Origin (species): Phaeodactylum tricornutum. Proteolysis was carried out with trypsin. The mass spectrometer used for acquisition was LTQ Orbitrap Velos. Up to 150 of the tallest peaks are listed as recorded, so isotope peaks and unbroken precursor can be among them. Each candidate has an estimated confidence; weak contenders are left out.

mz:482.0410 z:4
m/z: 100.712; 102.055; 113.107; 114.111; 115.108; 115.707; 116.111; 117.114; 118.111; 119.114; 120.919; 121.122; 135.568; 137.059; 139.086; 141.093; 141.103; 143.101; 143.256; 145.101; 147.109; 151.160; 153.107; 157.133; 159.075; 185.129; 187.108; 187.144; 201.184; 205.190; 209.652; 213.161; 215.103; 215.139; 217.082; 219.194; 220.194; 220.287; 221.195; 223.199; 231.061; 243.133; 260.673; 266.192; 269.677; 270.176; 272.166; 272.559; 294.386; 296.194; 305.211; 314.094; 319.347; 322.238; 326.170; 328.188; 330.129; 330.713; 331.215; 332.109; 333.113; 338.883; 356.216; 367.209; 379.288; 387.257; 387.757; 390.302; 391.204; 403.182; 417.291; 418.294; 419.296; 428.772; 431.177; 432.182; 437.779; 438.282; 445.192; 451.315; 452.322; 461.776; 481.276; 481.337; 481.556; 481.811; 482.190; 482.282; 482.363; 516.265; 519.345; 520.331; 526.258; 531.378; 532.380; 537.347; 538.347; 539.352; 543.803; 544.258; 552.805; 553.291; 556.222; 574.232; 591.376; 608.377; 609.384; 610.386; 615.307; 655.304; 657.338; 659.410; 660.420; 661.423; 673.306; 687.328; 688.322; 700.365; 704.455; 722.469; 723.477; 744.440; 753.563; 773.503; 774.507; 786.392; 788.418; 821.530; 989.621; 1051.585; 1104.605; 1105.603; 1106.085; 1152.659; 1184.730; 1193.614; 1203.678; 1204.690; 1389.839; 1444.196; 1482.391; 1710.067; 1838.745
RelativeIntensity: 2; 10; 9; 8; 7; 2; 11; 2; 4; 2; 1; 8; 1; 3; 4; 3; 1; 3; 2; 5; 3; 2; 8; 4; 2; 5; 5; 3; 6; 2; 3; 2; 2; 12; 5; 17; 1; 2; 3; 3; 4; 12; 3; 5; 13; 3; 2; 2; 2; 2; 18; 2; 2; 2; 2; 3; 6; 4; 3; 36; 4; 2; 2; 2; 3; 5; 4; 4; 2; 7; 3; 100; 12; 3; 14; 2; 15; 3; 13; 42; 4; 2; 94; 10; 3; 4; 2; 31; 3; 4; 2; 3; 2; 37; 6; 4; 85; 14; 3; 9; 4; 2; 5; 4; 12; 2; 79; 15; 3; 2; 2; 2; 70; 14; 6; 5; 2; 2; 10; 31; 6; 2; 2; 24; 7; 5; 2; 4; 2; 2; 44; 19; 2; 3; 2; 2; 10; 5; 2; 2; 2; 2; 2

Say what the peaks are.
ion	m/z
y1	451.32
y2	538.35
y2^2	269.68
y3	609.38
y4	722.47
y5	821.53
y7	1051.59
b1	418.29
b2	531.38
b3	660.42
b4	773.50
b7	1104.61
b8	1203.68
y2-H2O^2	260.67
y3-H2O	591.38
y3-H2O^2	296.19
y4-H2O	704.46
a1	390.30
int(LA-CO)	157.13
int(AS)	159.08
int(LA)	185.13
int(DV-CO)	187.11
int(IT-CO)	187.14
int(DV)	215.10
int(IT)	215.14
int(TD)	217.08
int(DD)	231.06
int(LE)	243.13
int(TDD-H2O)	314.09
int(DDV)	330.13
int(TDD)	332.11
int(LEI)	356.22
int(TDDV)	431.18
int(ITDD)	445.19
imm E	102.06
intact tag	305.21
tag reporter	113.11
tag reporter	114.11
tag reporter	115.11
tag reporter	116.11
tag reporter	117.11
tag reporter	118.11
tag reporter	119.11
tag reporter	121.12
y2^2 isotope	270.18
int(TDD) isotope	333.11
b1 isotope	419.30
int(TDDV) isotope	432.18
y1 isotope	452.32
b2 isotope	532.38
y2 isotope	539.35
y3 isotope	610.39
b3 isotope	661.42
y4 isotope	723.48
b4 isotope	774.51
b7 isotope	1105.60
b8 isotope	1204.69

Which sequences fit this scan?
  [iTRAQ8plex]-ILEITDDVLASK[iTRAQ8plex] (prob. 99%)

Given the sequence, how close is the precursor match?
Error +0.4 ppm vs. calculated m/z 482.0408.